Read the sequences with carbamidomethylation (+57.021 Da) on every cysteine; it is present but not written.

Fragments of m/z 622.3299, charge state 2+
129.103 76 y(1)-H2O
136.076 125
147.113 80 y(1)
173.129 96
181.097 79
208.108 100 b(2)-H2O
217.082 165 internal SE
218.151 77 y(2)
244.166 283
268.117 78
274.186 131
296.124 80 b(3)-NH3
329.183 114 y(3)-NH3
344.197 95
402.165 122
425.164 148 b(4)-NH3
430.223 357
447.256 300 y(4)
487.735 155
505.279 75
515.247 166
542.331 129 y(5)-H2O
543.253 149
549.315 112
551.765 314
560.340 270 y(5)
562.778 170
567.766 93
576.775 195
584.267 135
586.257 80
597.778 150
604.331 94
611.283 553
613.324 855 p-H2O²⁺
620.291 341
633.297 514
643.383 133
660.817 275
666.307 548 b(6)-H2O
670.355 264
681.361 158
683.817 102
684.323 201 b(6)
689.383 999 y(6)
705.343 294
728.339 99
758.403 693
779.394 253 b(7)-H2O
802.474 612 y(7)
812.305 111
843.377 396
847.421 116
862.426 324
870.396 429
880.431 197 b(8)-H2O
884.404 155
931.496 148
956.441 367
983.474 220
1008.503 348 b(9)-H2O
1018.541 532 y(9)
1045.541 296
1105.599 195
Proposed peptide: QPSEIELTQAK (very high, 99%)
Elemental formula: C53H90N14O20
Theoretical neutral mass: 1242.6456 Da
Mass error: -0.3 ppm
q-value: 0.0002
Measured neutral mass: 1242.645 Da
Order not fixed by the main ion series: Q1-P2, S3-E4, T8-Q9

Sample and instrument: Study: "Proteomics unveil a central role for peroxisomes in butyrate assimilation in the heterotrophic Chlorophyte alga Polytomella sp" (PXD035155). Taxon: Polytomella sp. SAG 198.80. Conditions of this sample: strain: SAG 198.80; material: cells; medium: HAP medium with acetate (1 gC/L); time: exponential growth phase. Digested with trypsin. Acquisition was done on Q Exactive HF.